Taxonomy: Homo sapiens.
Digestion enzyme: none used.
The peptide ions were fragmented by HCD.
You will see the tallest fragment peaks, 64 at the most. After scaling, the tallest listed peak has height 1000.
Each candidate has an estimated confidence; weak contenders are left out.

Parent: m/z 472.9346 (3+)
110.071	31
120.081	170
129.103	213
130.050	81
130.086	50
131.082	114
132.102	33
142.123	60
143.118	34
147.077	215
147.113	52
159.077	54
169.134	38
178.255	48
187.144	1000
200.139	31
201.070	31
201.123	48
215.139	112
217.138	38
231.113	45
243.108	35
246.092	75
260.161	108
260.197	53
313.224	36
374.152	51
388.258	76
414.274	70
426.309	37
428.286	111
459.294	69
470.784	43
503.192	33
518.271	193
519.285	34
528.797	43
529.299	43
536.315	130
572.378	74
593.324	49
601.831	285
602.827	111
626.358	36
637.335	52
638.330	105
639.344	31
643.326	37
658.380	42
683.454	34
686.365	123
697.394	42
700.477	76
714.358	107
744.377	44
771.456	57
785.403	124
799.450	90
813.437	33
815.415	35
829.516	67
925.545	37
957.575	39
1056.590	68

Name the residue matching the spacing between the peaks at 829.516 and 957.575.
The gap is 128.059, which matches glutamine (Q), residue mass 128.059.

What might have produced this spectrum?
1. TIMNQEKLAKLQ [very high, 99%]

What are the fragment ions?
130.050 (y1-NH3), 147.077 (y1), 187.144 (a2), 200.139 (int AK), 215.139 (b2), 243.108 (int NQ), 246.092 (int MN), 260.161 (y2), 313.224 (int KLA), 374.152 (int MNQ), 388.258 (y3), 426.309 (int LAKL), 459.294 (y4), 503.192 (int MNQE), 536.315 (y9²⁺), 572.378 (y5), 593.324 (y10-NH3²⁺), 601.831 (y10²⁺), 658.380 (y11²⁺), 683.454 (y6-NH3), 700.477 (y6), 829.516 (y7), 957.575 (y8)

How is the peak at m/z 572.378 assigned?
What appears at m/z 572.378 is y5, namely the last 5 residues (LAKLQ), charge 1+.

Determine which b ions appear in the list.
b2.

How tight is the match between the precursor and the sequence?
Using the theoretical m/z of 472.9342, one obtains an error of +0.9 ppm.

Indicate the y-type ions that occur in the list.
y1, y2, y3, y4, y5, y6, y7, y8, y9, y10 and y11.